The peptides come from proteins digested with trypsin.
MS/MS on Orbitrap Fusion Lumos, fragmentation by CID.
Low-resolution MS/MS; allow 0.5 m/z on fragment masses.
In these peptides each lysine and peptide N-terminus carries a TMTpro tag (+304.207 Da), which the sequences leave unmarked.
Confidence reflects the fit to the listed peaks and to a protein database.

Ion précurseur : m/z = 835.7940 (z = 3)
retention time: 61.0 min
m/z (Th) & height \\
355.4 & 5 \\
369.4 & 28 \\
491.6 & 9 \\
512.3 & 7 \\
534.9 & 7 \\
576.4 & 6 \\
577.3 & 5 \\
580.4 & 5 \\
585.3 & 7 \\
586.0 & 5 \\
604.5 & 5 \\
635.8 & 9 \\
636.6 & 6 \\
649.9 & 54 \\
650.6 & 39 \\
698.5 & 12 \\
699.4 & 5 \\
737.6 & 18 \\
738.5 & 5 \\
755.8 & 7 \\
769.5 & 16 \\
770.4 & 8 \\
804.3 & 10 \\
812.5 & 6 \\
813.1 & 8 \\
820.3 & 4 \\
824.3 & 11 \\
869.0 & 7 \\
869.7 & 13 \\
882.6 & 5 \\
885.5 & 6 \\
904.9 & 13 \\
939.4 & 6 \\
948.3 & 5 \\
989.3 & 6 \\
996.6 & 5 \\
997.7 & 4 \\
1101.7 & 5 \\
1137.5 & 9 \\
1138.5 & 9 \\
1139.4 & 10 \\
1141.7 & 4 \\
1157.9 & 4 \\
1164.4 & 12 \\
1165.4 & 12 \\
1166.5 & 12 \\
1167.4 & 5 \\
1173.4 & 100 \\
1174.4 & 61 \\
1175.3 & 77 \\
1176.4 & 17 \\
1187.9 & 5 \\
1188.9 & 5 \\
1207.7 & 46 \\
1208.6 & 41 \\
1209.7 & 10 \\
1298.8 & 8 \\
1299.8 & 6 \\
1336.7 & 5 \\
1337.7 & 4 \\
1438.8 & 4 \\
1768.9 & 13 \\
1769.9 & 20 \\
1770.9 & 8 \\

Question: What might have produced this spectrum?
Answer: {"KPFSTEPNNLASVSSYR": "99%"}

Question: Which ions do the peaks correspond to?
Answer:
mz,ion
512.3,y4
769.5,y7
882.6,y8
996.6,y9
1207.7,y11
604.5,y11²⁺
1336.7,y12
1768.9,y16
737.6,b1
369.4,b1²⁺
491.6,b3²⁺
534.9,b4²⁺
585.3,b5²⁺
1298.8,b6
649.9,b6²⁺
755.8,b8²⁺
812.5,b9²⁺
869.0,b10²⁺
904.9,b11²⁺
948.3,b12²⁺
1166.5,b16²⁺
698.5,y6 or b7²⁺
738.5,b1 M+1
770.4,y7 M+1
1208.6,y11 M+1
1299.8,b6 M+1
1337.7,y12 M+1